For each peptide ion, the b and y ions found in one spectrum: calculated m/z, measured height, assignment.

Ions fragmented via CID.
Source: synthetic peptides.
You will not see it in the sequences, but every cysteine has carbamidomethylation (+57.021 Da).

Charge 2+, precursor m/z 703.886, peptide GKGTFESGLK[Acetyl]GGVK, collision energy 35
243.145 : 2 = b3+
246.181 : 3 = y2+
303.203 : 6 = y3+
344.193 : 5 = b4+
360.224 : 32 = y4+
491.261 : 12 = b5+
524.277 : 2 = b10++
530.330 : 25 = y5+
532.293 : 2 = y10++
581.299 : 2 = b12++
582.817 : 2 = y11++
611.327 : 13 = y12++
620.304 : 27 = b6+
643.414 : 11 = y6+
675.375 : 19 = y13++
764.357 : 3 = b8+
787.467 : 100 = y8+
877.441 : 12 = b9+
916.510 : 74 = y9+
1047.547 : 30 = b10+
1063.578 : 70 = y10+
1104.568 : 7 = b11+
1161.590 : 6 = b12+
1164.626 : 25 = y11+
1221.647 : 98 = y12+
1260.658 : 28 = b13+

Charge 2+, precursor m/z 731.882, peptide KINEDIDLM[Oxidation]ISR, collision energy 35
262.151 : 7 = y2+
375.235 : 7 = y3+
485.272 : 14 = b4+
522.270 : 21 = y4+
600.299 : 50 = b5+
601.310 : 14 = b10++
635.354 : 100 = y5+
713.383 : 29 = b6+
750.381 : 57 = y6+
828.410 : 100 = b7+
863.466 : 64 = y7+
941.494 : 14 = b8+
978.492 : 64 = y8+
1107.535 : 29 = y9+
1221.578 : 93 = y10+
1334.662 : 36 = y11+

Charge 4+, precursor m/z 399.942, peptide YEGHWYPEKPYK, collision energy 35
147.113 : 6 = y1+
204.118 : 5 = y3++
244.100 : 3 = b4++
254.478 : 2 = y6+++
268.166 : 2 = y4++
293.113 : 8 = b2+
310.176 : 2 = y2+
337.140 : 3 = b5++
350.135 : 2 = b3+
370.859 : 6 = y8+++
381.213 : 24 = y6++
407.229 : 7 = y3+
416.545 : 5 = y9+++
418.672 : 1 = b6++
429.865 : 1 = b10+++
435.552 : 100 = y10+++
462.745 : 7 = y7++
467.198 : 5 = b7++
478.566 : 46 = y11+++
484.219 : 2 = b11+++
487.194 : 5 = b4+
531.719 : 2 = b8++
535.324 : 2 = y4+
555.785 : 11 = y8++
595.767 : 1 = b9++
624.314 : 1 = y9++
644.293 : 1 = b10++
673.273 : 2 = b5+
761.419 : 4 = y6+
836.336 : 2 = b6+

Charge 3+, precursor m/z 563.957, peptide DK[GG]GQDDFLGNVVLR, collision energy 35
175.119 : 4 = y1+
243.674 : 1 = y4++
288.203 : 14 = y2+
300.695 : 3 = y5++
329.643 : 3 = b5++
358.172 : 6 = b2+
385.748 : 18 = y7++
387.271 : 65 = y3+
415.194 : 4 = b3+
459.282 : 10 = y8++
460.691 : 13 = b7++
486.340 : 22 = y4+
517.233 : 100 = b8++
543.252 : 7 = b4+
545.744 : 27 = b9++
574.309 : 1 = y10++
600.383 : 18 = y5+
602.765 : 13 = b10++
638.338 : 9 = y11++
652.299 : 75 = b11++
657.404 : 96 = y6+
658.279 : 37 = b5+
666.849 : 6 = y12++
701.833 : 18 = b12++
758.376 : 12 = b13++
770.488 : 13 = y7+
773.306 : 9 = b6+
787.918 : 4 = y13++
920.374 : 21 = b7+
1033.458 : 5 = b8+
1090.480 : 2 = b9+

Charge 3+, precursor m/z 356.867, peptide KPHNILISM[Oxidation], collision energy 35
166.053 : 41 = y1+
226.155 : 28 = b2+
239.132 : 2 = b4++
253.085 : 33 = y2+
295.674 : 13 = b5++
352.216 : 4 = b6++
366.169 : 4 = y3+
408.758 : 93 = b7++
422.223 : 11 = y7++
452.274 : 100 = b8++
479.253 : 9 = y4+
590.341 : 2 = b5+
592.337 : 4 = y5+
703.425 : 9 = b6+

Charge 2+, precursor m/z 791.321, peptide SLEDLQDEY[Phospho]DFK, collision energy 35
294.181 : 16 = y2+
330.166 : 10 = b3+
409.208 : 13 = y3+
445.193 : 19 = b4+
448.657 : 4 = y6++
512.687 : 8 = y7++
558.277 : 24 = b5+
569.229 : 5 = y8++
626.742 : 6 = y9++
652.238 : 28 = y4+
686.336 : 34 = b6+
691.263 : 52 = y10++
747.805 : 20 = y11++
781.280 : 16 = y5+
801.362 : 6 = b7+
896.307 : 100 = y6+
930.405 : 10 = b8+
1024.366 : 12 = y7+
1137.450 : 33 = y8+
1173.435 : 8 = b9+
1252.477 : 59 = y9+
1288.462 : 21 = b10+
1381.520 : 11 = y10+
1435.530 : 13 = b11+

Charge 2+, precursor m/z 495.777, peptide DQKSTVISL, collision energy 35
219.134 : 64 = y2+
244.093 : 7 = b2+
332.218 : 18 = y3+
372.188 : 5 = b3+
374.234 : 2 = y7++
386.714 : 9 = b7++
430.230 : 63 = b8++
431.286 : 6 = y4+
459.220 : 4 = b4+
532.334 : 2 = y5+
560.267 : 4 = b5+
619.366 : 5 = y6+
659.336 : 34 = b6+
747.461 : 13 = y7+
772.420 : 100 = b7+
859.452 : 17 = b8+

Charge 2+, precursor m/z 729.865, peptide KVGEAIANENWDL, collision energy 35
228.171 : 2 = b2+
247.129 : 5 = y2+
285.192 : 4 = b3+
414.235 : 5 = b4+
433.208 : 6 = y3+
485.272 : 12 = b5+
513.764 : 2 = b10++
547.251 : 10 = y4+
598.356 : 84 = b6+
606.804 : 29 = b11++
664.318 : 100 = b12++
669.393 : 22 = b7+
676.294 : 6 = y5+
783.436 : 11 = b8+
790.337 : 12 = y6+
861.374 : 35 = y7+
912.479 : 24 = b9+
974.458 : 8 = y8+
1026.521 : 19 = b10+
1045.495 : 6 = y9+
1174.537 : 2 = y10+
1212.601 : 21 = b11+
1231.559 : 8 = y11+
1327.628 : 1 = b12+
1330.627 : 2 = y12+

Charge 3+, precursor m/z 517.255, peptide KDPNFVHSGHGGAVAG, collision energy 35
244.129 : 2 = b2+
419.714 : 3 = b7++
425.202 : 3 = y10++
431.225 : 1 = y6+
455.225 : 1 = b4+
463.230 : 14 = b8++
474.736 : 2 = y11++
560.270 : 3 = b10++
588.781 : 3 = b11++
602.293 : 3 = b5+
605.292 : 1 = y13++
617.292 : 2 = b12++
625.305 : 1 = y8+
652.810 : 38 = b13++
653.818 : 15 = y14++
701.362 : 3 = b6+
702.344 : 100 = b14++
711.331 : 21 = y15++
712.337 : 6 = y9+
737.863 : 9 = b15++
849.396 : 2 = y10+

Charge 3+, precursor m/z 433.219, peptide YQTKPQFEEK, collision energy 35
147.113 : 6 = y1+
276.155 : 13 = y2+
292.129 : 26 = b2+
389.193 : 4 = y6++
393.177 : 1 = b3+
405.198 : 2 = y3+
453.240 : 4 = y7++
503.764 : 100 = y8++
511.751 : 7 = b8++
552.266 : 2 = y4+
567.793 : 16 = y9++
576.272 : 4 = b9++
777.378 : 22 = y6+

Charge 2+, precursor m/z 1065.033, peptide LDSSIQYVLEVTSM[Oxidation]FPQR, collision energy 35
400.230 : 36 = y3+
516.266 : 4 = b5+
547.299 : 68 = y4+
612.308 : 1 = y10++
644.325 : 2 = b6+
694.334 : 25 = y5+
743.374 : 3 = y12++
781.366 : 75 = y6+
807.388 : 5 = b7+
882.414 : 100 = y7+
906.457 : 13 = b8+
907.461 : 9 = y15++
950.977 : 10 = y16++
981.482 : 47 = y8+
1008.491 : 2 = y17++
1019.541 : 33 = b9+
1110.525 : 45 = y9+
1148.583 : 22 = b10+
1223.609 : 50 = y10+
1247.652 : 46 = b11+
1322.677 : 20 = y11+
1348.699 : 27 = b12+
1435.731 : 9 = b13+
1485.741 : 17 = y12+
1582.767 : 35 = b14+
1613.799 : 9 = y13+
1729.835 : 42 = b15+
1900.947 : 1 = y16+
1954.947 : 6 = b17+

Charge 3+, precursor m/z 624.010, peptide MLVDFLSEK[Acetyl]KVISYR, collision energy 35
245.132 : 8 = b2+
344.200 : 3 = b3+
425.214 : 3 = y3+
459.227 : 2 = b4+
468.287 : 1 = y7++
532.809 : 2 = y8++
538.298 : 6 = y4+
576.325 : 7 = y9++
606.296 : 2 = b5+
632.867 : 4 = y10++
637.367 : 2 = y5+
666.865 : 4 = b11++
706.401 : 8 = y11++
719.380 : 3 = b6+
723.407 : 1 = b12++
763.914 : 31 = y12++
765.462 : 3 = y6+
813.448 : 100 = y13++
869.991 : 18 = y14++
1105.560 : 1 = b9+